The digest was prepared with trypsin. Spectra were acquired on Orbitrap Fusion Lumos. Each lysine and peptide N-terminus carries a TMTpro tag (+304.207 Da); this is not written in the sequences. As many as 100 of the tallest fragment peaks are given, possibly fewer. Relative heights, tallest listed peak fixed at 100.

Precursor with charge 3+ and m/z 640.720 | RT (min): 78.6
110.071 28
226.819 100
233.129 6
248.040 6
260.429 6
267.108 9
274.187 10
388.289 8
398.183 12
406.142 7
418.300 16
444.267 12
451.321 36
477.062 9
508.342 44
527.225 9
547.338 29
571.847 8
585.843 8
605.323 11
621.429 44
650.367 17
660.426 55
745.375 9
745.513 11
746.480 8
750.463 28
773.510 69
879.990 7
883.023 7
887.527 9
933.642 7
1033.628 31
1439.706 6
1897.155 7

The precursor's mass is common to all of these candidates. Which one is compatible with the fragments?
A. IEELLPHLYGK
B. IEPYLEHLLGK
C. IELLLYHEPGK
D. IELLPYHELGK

Candidate D. The b and y ions that match come to 4 for A, 6 for B, 6 for C and 13 for D.

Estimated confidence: 99%
Peak annotations: 110.07 immonium H, 267.11 internal HE, 398.18 internal PYH, 418.30 b1, 444.27 y5++, 451.32 y1, 508.34 y2, 527.23 internal PYHE, 547.34 b2, 585.84 b7++, 621.43 y3, 650.37 b8++, 660.43 b3, 745.51 a4, 750.46 y4, 773.51 b4, 887.53 y5, 1033.63 b6